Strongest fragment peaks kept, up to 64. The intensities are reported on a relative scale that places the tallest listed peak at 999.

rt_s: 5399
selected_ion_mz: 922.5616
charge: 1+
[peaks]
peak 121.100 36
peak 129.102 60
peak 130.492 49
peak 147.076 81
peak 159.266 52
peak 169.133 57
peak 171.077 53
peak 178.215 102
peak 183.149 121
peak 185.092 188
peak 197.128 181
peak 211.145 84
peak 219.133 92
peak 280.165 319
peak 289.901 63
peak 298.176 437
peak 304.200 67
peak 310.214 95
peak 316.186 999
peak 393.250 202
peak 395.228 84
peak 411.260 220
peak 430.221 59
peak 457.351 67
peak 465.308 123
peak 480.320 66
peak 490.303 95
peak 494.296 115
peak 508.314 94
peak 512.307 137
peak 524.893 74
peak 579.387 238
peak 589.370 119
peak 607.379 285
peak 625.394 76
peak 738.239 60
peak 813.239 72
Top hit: LPSLPVPSL
Certainty: 98%
PTMs: none | Calculated mass: 921.5535 Da | Precursor error: +0.9 ppm | Bond coverage: 6 of 8 | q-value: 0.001 | Protein match: Peroxisomal carnitine O-octanoyltransferase (CROT, Q9UKG9) | Protein positions: 20-28 | Taxon: Homo sapiens | Order not fixed by the main ion series: L1-P2, S8-L9
Fragment annotation:
y2 219.133
y3 316.186
y5 512.307
y6 625.394
b2 211.145
b3 298.176
b4 411.260
b5 508.314
b6 607.379
y5-H2O 494.296
b4-H2O 393.250
b5-H2O 490.303
b6-H2O 589.370
a2 183.149
a5 480.320
a6 579.387
int(PV-CO) 169.133
int(PS) 185.092
int(PV) 197.128
int(LPV) 310.214
int(PSLP) 395.228

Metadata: The sample was sourced from Homo sapiens. The sample: extract: HLA-I bound peptides (immunoprecipitation). Digestion: none; peptides measured without protease treatment. Acquired on Orbitrap Fusion Lumos with HCD.